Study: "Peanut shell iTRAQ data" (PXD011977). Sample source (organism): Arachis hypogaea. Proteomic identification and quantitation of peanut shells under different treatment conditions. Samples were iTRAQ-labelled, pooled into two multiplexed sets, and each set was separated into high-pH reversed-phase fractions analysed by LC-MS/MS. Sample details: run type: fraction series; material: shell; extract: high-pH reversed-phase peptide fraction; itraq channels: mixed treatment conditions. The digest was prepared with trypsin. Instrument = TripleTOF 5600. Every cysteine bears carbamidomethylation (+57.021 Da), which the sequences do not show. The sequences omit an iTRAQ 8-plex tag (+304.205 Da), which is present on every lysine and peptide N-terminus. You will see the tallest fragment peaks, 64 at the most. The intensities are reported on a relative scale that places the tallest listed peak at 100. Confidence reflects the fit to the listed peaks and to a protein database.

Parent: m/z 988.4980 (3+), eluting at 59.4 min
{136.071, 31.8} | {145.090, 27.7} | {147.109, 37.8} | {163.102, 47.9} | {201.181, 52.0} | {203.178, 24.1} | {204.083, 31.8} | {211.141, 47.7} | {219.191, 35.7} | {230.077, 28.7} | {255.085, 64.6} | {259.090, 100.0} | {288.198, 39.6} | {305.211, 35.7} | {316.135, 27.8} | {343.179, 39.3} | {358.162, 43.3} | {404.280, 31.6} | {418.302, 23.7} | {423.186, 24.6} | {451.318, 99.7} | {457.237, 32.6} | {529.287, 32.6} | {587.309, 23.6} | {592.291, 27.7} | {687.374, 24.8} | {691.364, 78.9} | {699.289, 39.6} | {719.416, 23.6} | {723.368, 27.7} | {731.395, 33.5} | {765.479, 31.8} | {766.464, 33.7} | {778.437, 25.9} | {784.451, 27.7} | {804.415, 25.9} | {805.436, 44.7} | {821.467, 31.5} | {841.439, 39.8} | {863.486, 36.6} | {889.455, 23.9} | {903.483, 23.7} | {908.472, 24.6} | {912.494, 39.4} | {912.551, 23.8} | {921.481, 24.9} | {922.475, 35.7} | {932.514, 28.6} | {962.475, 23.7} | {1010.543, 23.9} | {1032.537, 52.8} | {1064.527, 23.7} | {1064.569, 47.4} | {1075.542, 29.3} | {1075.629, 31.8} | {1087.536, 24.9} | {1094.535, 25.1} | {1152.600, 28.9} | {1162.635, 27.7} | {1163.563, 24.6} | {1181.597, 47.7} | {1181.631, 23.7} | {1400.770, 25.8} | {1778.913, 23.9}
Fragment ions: 305.211 tag ion; 451.318 y1+; 529.287 y7-H2O++; 592.291 b3+; 691.364 b4+; 765.479 y5+; 912.494 y6+; 1032.537 b7+
Best match: GDDVIVELDASLEDLYM(ox)GGSLK
Estimated confidence: fairly high, 90%
Lower-ranked matches: n/a
Mods: oxidation on M17; Precursor error: -19.7 ppm; Explained intensity: 18%; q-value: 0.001; Source protein: DnaJ protein ERDJ3B (Ahy_A06g027099, A0A445CMM2); Protein positions: 135-156; Protein's organism: Arachis hypogaea; Neutral mass: 2962.472 Da; Order taken from the database: G1-D3, I5-E7, L8-Y16, G18-L21